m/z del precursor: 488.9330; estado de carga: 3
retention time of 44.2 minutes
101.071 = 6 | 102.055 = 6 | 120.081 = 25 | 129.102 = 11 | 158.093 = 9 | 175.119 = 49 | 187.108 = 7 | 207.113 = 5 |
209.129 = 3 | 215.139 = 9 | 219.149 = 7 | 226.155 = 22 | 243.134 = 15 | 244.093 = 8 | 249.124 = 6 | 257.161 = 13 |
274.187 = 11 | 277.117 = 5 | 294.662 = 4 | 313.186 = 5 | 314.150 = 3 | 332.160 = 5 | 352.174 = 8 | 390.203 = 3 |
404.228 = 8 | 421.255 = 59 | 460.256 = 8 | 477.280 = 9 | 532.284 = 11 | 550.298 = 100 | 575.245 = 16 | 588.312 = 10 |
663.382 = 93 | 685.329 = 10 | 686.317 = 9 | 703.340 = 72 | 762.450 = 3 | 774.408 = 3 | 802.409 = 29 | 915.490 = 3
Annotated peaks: y4 550.298, y5 663.382, b6 703.340, y3 421.255, y1 175.119, b7 802.409, imm F 120.081, b2 226.155, int PSFQD 575.245, int LE 243.134, y2-NH3 257.161, y2 274.187, y4-H2O 532.284, b6-H2O 685.329, b5 588.312, int LE-CO 215.139, y1-NH3 158.093, b6-NH3 686.317, y3-NH3 404.228, b6^2 352.174, b4 460.256, int QD 244.093, imm Q 101.071, imm E 102.055, int EF-CO 249.124, int EF 277.117, b3 313.186, int PSF 332.160, b5^2 294.662, y6 762.450, b2-NH3 209.129, int LEF 390.203, int PSF-H2O 314.150, a7 774.408, b8 915.490
Peptide: KPSFQDVLEFVR, 99%
Modified residues: none
Theoretical neutral mass: 1463.7773 Da
Error: -0.1 ppm
Intensity explained: 94%
Neutral mass: 1463.777 Da
Peptide ends: one end was not made by the enzyme

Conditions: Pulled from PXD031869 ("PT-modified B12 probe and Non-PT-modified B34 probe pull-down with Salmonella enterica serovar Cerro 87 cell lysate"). Origin (species): Salmonella enterica subsp. enterica serovar Cerro. The peptides come from proteins digested with trypsin. Data were collected on Q Exactive.